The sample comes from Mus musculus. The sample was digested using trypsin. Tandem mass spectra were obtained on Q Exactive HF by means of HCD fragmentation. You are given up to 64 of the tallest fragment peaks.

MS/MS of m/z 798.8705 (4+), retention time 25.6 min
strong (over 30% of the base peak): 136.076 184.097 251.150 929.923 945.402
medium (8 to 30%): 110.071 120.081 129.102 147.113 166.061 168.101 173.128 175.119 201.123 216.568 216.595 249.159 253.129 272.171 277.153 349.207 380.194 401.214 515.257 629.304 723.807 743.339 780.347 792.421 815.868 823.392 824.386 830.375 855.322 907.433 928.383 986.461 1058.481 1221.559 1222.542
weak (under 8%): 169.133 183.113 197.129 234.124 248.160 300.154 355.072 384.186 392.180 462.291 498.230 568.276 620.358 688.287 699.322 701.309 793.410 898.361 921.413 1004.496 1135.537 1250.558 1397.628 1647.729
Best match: IHEGC(cam)EEPATHNALAK(succ)IYIDSNNNPER, almost certain, 99%
Modifications: carbamidomethylation on C5 and succinylation on K16
Formula: C134H206N40O49S
Calculated mass: 3191.4578 Da
Error: -1.5 ppm
Matched intensity: 55%
Observed mass: 3191.453 Da
Identified fragments:
| m/z | ion |
|---|---|
| 110.07 | Imm-H |
| 136.08 | Imm-Y |
| 175.12 | y1 |
| 249.16 | IY-CO internal |
| 251.15 | b2 |
| 277.15 | IY internal |
| 300.15 | AK(succ) internal |
| 380.19 | b3 |
| 384.19 | y3-NH3 |
| 392.18 | YID internal |
| 401.21 | y3 |
| 498.23 | y4-NH3 |
| 515.26 | y4 |
| 629.30 | y5 |
| 688.29 | b12++ |
| 723.81 | b13++ |
| 743.34 | y6 |
| 780.35 | b14++ |
| 815.87 | b15++ |
| 830.38 | y7 |
| 855.32 | b7 |
| 921.41 | b16-NH3++ |
| 928.38 | y8-NH3 |
| 929.92 | b16++ |
| 945.40 | y8 |
| 986.46 | b17++ |
| 1058.48 | y9 |
| 1221.56 | y10 |